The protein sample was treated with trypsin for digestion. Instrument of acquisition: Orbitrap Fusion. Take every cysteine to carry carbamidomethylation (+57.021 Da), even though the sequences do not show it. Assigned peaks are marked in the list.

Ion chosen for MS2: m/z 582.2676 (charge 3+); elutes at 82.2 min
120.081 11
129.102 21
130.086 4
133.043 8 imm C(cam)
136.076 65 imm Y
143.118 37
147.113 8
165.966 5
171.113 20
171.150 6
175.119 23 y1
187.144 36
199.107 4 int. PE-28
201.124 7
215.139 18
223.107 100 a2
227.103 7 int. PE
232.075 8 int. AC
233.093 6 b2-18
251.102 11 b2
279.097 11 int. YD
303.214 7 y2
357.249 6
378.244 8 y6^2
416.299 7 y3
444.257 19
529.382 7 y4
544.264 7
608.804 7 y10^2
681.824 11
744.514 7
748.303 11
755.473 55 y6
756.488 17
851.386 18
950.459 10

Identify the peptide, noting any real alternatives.
SYYDACDDPEIIKR (confident, 99%)

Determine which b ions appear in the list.
b2.

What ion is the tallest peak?
The peak at m/z 223.107 is the ion a2, which here means the first 2 residues (SY), charge 1+, minus CO.

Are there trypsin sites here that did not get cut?
Missed after K13; count 1.